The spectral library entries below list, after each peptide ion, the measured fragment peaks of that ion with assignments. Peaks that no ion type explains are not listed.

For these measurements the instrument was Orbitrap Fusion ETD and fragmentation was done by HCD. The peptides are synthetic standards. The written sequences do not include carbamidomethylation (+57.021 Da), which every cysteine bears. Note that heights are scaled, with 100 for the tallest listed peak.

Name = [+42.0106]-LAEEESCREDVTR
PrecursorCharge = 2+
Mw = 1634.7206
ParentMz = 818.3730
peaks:
• [102.056,4] (immonium E)
• [112.087,4] (immonium R-NH3)
• [128.107,9] (a1)
• [156.102,24] (b1)
• [158.093,6] (y1-NH3)
• [173.094,4] (internal AE-CO)
• [175.120,68] (y1)
• [201.088,27] (internal AE)
• [227.140,34] (b2)
• [241.081,5] (internal EE-H2O)
• [259.093,8] (internal EE)
• [259.139,21] (y2-NH3)
• [276.166,18] (y2)
• [330.128,9] (internal AEE)
• [356.181,20] (b3)
• [375.237,100] (y3)
• [376.234,18] (y3 M+1)
• [468.224,4] (y7++)
• [490.258,17] (y4)
• [511.735,22] (y8++)
• [576.258,27] (y9++)
• [619.306,9] (y5)
• [640.786,30] (y10++)
• [740.817,7] (y12++)
• [809.371,41] (parent-H2O++)
• [918.414,8] (y7-NH3)
• [1005.438,19] (y8-NH3)
• [1134.470,18] (y9-NH3)
• [1146.468,7] (b9)
• [1261.508,65] (b10)
• [1263.496,21] (y10-NH3)
• [1264.515,7] (y10-NH3 M+1)
//
Chance of being right: 90%

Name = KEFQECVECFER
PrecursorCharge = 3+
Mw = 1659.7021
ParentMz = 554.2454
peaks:
• [101.072,2] (immonium Q)
• [102.056,14] (immonium E)
• [120.082,16] (immonium F)
• [133.044,23] (immonium C(cam))
• [158.093,2] (y1-NH3)
• [175.120,24] (y1)
• [201.124,3] (internal VE-CO)
• [229.119,4] (internal VE)
• [232.113,5] (internal CV-CO)
• [240.136,8] (b2-H2O)
• [249.124,2] (internal EF-CO)
• [258.146,5] (b2)
• [260.109,2] (internal CV)
• [267.142,3] (b4++)
• [272.071,8] (internal EC-H2O)
• [276.133,6] (internal FQ)
• [277.121,3] (internal EF)
• [287.135,3] (y2-NH3)
• [290.082,5] (internal EC)
• [304.164,11] (y2)
• [306.136,3] (y4++)
• [323.151,2] (b5-NH3++)
• [331.662,6] (b5++)
• [405.217,6] (b3)
• [411.680,3] (b6++)
• [434.206,5] (y3-NH3)
• [451.232,28] (y3)
• [452.230,2] (y3 M+1)
• [516.253,8] (b4-NH3)
• [533.275,14] (b4)
• [594.237,5] (y4-NH3)
• [611.264,71] (y4)
• [634.321,3] (a5)
• [644.306,4] (b5-H2O)
• [645.291,7] (b5-NH3)
• [662.319,25] (b5)
• [722.298,23] (y5-H2O)
• [723.284,6] (y5-NH3)
• [740.308,100] (y5)
• [804.344,5] (b6-H2O)
• [822.351,29] (b6)
• [839.377,28] (y6)
• [893.430,4] (a7)
• [904.395,3] (b7-NH3)
• [921.423,9] (b7)
//
Chance of being right: 99%

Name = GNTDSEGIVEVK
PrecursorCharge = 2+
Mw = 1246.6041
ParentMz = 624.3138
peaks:
• [102.055,12] (immonium E)
• [129.103,38] (y1-H2O)
• [130.087,29] (y1-NH3)
• [147.114,72] (y1)
• [155.046,40] (b2-NH3)
• [172.073,89] (b2)
• [228.171,5] (y2-H2O)
• [246.182,83] (y2)
• [255.111,22] (b3-H2O)
• [256.094,15] (b3-NH3)
• [273.121,24] (b3)
• [274.106,10] (internal SEG)
• [357.216,45] (y3-H2O)
• [358.214,6] (y3-H2O M+1)
• [370.138,11] (b4-H2O)
• [371.124,15] (b4-NH3)
• [375.226,49] (y3)
• [387.194,9] (internal SEGI)
• [399.228,12] (internal EGIV)
• [474.296,66] (y4)
• [529.773,29] (y10-H2O++)
• [587.204,5] (b6-NH3)
• [587.288,17] (y11-NH3++)
• [587.382,11] (y5)
• [615.304,12] (parent-H2O++)
• [644.401,100] (y6)
• [773.446,37] (y7)
• [860.476,95] (y8)
• [957.499,6] (y9-H2O)
• [975.506,64] (y9)
• [1076.556,46] (y10)
//
Chance of being right: 99%

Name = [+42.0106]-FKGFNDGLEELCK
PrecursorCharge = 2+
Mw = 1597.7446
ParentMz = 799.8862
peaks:
• [102.055,3] (immonium E)
• [120.082,11] (immonium F)
• [129.103,100] (y1-H2O)
• [130.087,9] (y1-NH3)
• [133.043,7] (immonium C(cam))
• [147.114,17] (y1)
• [162.092,8] (a1)
• [190.086,2] (b1)
• [231.097,2] (internal EE-CO)
• [259.094,3] (internal EE)
• [274.124,3] (internal LC)
• [289.133,7] (y2-H2O)
• [290.118,3] (y2-NH3)
• [307.145,48] (y2)
• [318.182,2] (b2)
• [357.196,11] (b3-H2O)
• [375.206,14] (b3)
• [420.230,13] (y3)
• [494.279,9] (a4)
• [522.276,3] (b4)
• [531.266,2] (y4-H2O)
• [549.273,12] (y4)
• [619.294,3] (b5-NH3)
• [636.315,2] (b5)
• [678.320,13] (y5)
• [705.347,28] (y12++)
• [751.351,9] (b6)
• [848.426,27] (y7)
• [849.419,3] (y7 M+1)
• [963.449,14] (y8)
• [1077.495,16] (y9)
• [1224.567,9] (y10)
• [1263.565,3] (y11-H2O)
• [1264.575,3] (y11-NH3)
• [1281.594,37] (y11)
• [1292.602,2] (b11)
//
Chance of being right: 90%

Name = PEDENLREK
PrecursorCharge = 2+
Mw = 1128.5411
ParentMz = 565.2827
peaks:
• [102.056,4] (immonium E)
• [129.103,12] (y1-H2O)
• [130.087,5] (y1-NH3)
• [147.114,10] (y1)
• [199.109,61] (a2)
• [227.103,36] (b2)
• [245.079,2] (internal ED)
• [258.147,5] (y2-H2O)
• [276.158,4] (y2)
• [342.132,21] (b3)
• [359.122,1] (internal DEN)
• [385.714,2] (y6-H2O++)
• [394.718,2] (y6++)
• [432.259,10] (y3)
• [443.174,2] (a4)
• [452.233,9] (y7++)
• [471.174,5] (b4)
• [492.225,7] (b8++)
• [507.750,10] (y8-H2O++)
• [516.755,14] (y8++)
• [545.341,11] (y4)
• [556.277,14] (parent-H2O++)
• [556.770,19] (parent-NH3++)
• [585.213,2] (b5)
• [642.355,5] (y5-NH3)
• [659.388,23] (y5)
• [770.420,7] (y6-H2O)
• [788.431,33] (y6)
• [854.413,4] (b7)
• [886.420,14] (y7-NH3)
• [903.459,100] (y7)
• [904.450,25] (y7 M+1)
• [983.450,4] (b8)
• [1014.493,14] (y8-H2O)
• [1032.502,82] (y8)
//
Chance of being right: 99%